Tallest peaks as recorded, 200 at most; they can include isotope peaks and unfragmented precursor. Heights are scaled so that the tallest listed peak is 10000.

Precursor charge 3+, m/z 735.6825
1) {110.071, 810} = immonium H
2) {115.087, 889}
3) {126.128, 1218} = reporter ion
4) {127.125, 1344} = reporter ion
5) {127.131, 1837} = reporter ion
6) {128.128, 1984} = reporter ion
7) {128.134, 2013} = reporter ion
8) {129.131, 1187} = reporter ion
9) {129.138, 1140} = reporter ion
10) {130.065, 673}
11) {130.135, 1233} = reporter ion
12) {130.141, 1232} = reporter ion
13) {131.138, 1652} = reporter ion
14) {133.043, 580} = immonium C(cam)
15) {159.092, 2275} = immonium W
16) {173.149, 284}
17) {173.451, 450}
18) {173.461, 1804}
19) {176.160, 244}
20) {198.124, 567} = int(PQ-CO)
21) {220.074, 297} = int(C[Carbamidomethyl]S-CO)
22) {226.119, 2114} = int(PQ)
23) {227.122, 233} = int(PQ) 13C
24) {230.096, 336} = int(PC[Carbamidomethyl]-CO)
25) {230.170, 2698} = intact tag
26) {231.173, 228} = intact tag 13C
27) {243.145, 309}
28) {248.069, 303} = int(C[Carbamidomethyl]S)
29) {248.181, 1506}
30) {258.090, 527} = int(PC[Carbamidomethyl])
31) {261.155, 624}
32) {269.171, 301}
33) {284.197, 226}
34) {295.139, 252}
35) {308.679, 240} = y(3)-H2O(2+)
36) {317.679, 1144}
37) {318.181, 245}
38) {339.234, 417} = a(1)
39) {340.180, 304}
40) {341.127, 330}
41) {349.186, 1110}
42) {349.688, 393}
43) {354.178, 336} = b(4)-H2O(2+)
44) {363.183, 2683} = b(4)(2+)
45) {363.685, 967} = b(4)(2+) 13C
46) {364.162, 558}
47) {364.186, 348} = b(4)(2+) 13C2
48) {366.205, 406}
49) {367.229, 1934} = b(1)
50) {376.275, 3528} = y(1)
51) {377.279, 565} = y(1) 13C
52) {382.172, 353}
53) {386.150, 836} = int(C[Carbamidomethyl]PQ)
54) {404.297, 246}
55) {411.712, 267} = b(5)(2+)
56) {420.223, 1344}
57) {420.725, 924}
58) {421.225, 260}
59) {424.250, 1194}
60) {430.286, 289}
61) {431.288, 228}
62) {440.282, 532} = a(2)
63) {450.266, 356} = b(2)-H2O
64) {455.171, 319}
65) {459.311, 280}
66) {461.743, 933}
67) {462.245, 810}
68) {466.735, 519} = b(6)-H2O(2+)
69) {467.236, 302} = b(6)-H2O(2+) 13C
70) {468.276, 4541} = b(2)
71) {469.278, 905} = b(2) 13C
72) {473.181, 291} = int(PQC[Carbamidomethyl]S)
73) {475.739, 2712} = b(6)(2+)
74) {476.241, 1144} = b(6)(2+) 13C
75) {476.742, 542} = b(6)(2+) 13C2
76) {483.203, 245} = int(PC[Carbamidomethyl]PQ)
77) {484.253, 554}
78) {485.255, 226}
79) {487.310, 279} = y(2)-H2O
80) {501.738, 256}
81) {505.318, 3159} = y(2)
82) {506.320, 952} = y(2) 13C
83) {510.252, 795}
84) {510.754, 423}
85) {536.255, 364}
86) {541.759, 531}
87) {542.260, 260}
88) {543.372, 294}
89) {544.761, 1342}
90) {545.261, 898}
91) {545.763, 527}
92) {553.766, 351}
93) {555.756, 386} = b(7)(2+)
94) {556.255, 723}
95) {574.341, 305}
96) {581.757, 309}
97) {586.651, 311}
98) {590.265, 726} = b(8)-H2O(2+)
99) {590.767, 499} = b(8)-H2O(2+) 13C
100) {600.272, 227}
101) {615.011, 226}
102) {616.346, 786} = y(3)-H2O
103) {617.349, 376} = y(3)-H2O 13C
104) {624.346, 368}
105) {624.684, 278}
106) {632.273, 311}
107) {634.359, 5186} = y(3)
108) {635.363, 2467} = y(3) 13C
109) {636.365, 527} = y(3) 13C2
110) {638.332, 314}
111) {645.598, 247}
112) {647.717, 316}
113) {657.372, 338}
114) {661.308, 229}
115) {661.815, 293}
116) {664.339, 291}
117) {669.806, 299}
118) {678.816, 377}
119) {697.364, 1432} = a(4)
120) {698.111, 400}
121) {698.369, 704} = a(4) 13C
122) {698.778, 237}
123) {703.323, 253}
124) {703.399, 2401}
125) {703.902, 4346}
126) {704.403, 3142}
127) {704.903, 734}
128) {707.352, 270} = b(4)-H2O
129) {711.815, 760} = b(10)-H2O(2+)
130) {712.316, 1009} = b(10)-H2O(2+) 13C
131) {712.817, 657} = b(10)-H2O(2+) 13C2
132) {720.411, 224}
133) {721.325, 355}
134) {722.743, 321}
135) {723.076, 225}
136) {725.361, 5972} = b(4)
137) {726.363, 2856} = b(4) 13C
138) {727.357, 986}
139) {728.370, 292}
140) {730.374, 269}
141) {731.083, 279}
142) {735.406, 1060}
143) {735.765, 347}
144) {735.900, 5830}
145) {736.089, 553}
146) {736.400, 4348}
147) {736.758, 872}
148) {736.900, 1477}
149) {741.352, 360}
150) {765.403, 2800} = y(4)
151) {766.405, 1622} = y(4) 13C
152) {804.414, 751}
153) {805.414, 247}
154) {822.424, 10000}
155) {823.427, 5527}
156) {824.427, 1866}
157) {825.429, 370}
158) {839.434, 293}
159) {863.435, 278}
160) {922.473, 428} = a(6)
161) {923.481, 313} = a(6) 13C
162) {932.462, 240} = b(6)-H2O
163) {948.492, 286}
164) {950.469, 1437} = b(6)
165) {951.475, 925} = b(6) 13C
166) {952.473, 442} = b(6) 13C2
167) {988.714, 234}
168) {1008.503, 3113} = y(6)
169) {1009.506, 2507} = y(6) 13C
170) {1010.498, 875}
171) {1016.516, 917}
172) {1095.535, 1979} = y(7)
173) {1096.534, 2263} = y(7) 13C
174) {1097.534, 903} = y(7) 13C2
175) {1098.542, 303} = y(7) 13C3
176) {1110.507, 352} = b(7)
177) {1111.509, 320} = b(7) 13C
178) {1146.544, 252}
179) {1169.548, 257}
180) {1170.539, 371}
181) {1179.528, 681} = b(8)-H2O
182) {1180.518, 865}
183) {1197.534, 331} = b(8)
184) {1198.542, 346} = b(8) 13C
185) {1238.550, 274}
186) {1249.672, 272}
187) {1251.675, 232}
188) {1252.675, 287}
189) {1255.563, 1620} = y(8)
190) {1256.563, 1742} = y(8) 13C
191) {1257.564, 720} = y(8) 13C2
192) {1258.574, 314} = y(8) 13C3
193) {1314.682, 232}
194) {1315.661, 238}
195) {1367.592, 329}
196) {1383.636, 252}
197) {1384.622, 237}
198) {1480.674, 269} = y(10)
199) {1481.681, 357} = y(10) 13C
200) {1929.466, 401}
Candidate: [TMT6plex]-HTPC[Carbamidomethyl]PQC[Carbamidomethyl]SWGMEEK[TMT6plex]
Probability correct: 0.99
PTMs: a TMT 6/10/11-plex tag on the N-terminus, carbamidomethylation on C4, carbamidomethylation on C7 and a TMT 6/10/11-plex tag on K14
Calculated mass: 2204.0219 Da
Explained intensity: 55%
Bonds covered: 11 of 13
Source protein: Ethanolamine kinase 2 (ETNK2, Q9NVF9)
Taxon: Homo sapiens
Precursor neutral mass: 2204.026 Da
Residues whose order the peaks leave open: P3-C4, W9-G10

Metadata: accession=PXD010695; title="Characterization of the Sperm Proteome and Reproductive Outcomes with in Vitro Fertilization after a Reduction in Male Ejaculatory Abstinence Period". The sample was taken from Homo sapiens. Sample conditions: material: sperm from semen; clinical group: normal. Digestion enzyme: trypsin. Tandem mass spectra were obtained on Orbitrap Fusion by means of HCD fragmentation.